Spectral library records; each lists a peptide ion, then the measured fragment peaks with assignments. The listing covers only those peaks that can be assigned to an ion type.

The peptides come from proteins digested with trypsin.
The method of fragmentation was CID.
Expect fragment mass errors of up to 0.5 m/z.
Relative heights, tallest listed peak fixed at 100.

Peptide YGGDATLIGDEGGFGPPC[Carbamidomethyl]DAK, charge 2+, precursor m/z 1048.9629
678.28; 7 (b7+)
687.32; 28 (y6+)
744.33; 30 (y7+)
763.36; 8 (a8+)
791.23; 17 (b8+)
891.59; 10 (y8+)
948.14; 34 (y9+)
963.38; 6 (b10+)
1005.53; 23 (y10+)
1092.49; 13 (b11+)
1116.60; 12 (y11-H2O+)
1121.53; 7 (a12+)
1134.70; 17 (y11+)
1149.36; 8 (b12+)
1249.60; 12 (y12+)
1306.60; 100 (y13+)
1353.47; 22 (b14+)
1419.76; 33 (y14+)
1704.84; 6 (y17+)
ID confidence: 0.99

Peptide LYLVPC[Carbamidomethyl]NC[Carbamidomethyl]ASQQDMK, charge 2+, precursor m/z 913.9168
276.93; 2 (b2+)
390.10; 6 (b3+)
461.17; 5 (a4+)
489.18; 7 (b4+)
669.95; 35 (y11++)
719.50; 10 (y12++)
736.17; 2 (y6+)
1338.50; 100 (y11+)
1339.54; 25 (y11+ M+1)
1549.44; 2 (b13+)
ID confidence: 0.99